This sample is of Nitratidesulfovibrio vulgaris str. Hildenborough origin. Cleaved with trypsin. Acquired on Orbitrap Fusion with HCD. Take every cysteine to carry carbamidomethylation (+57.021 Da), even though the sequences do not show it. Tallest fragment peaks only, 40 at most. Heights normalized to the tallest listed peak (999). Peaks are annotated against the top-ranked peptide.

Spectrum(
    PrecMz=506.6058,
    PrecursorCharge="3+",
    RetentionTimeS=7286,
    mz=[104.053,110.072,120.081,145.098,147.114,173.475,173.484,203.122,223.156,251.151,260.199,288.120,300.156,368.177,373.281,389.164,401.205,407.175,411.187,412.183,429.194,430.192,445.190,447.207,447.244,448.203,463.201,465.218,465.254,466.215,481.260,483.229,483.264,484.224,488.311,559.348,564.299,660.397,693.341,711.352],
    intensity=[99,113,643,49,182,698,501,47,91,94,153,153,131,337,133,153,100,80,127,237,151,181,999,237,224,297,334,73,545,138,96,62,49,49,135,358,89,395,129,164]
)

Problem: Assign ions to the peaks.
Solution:
147.114  y1 +K
260.199  y2 +I
373.281  y3 +L
488.311  y4 +D
559.348  y5 +A
660.397  y6 +T
368.177  b3 +MVH
481.260  b4 +I
711.352  b6 +TE
564.299  b5-18
693.341  b6-18
203.122  a2
288.120  int TAD
300.156  int ADL
401.205  int TADL
104.053  Imm-M
110.072  Imm-H
120.081  Imm-F

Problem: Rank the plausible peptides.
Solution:
- MVHITEFTADLIK, 99%

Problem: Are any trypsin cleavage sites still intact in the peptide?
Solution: None.

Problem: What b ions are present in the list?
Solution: b3, b4 and b6.

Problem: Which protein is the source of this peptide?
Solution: Reductase, iron-sulfur binding subunit, putative (DVU_1289, Q72CJ4), residues 368 to 380.